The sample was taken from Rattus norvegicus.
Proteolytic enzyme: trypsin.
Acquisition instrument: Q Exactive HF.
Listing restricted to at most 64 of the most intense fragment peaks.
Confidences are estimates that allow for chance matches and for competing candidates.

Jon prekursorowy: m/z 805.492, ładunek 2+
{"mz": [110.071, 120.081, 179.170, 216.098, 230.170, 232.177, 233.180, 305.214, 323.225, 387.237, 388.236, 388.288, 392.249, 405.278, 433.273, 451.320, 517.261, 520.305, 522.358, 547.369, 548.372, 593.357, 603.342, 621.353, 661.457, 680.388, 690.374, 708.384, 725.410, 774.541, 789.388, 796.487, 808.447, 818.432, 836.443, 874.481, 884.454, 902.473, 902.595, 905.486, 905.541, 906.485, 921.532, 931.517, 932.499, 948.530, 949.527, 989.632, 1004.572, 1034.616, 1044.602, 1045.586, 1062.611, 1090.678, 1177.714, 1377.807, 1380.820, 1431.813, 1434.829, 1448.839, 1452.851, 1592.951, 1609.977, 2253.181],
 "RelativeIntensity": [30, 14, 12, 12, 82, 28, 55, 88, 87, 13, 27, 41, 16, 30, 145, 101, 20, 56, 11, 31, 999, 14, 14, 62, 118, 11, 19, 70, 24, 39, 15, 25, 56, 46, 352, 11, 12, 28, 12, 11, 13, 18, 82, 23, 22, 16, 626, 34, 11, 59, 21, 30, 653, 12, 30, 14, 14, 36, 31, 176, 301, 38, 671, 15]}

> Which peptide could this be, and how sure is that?
1. [TMTpro]-QSTSQLIPK[TMTpro], probability 0.99

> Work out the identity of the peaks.
216.098 (int SQ); 305.214 (whole tag); 405.278 (a1); 433.273 (b1); 451.320 (y1); 520.305 (b2); 548.372 (y2); 593.357 (a3); 603.342 (b3-H2O); 621.353 (b3); 661.457 (y3); 680.388 (a4); 690.374 (b4-H2O); 708.384 (b4); 774.541 (y4); 796.487 (parent-H2O++); 808.447 (a5); 818.432 (b5-H2O); 836.443 (b5); 902.595 (y5); 921.532 (a6); 931.517 (b6-H2O); 932.499 (b6-NH3); 949.527 (b6); 989.632 (y6); 1034.616 (a7); 1044.602 (b7-H2O); 1045.586 (b7-NH3); 1062.611 (b7); 1090.678 (y7); 1177.714 (y8); 1609.977 (parent)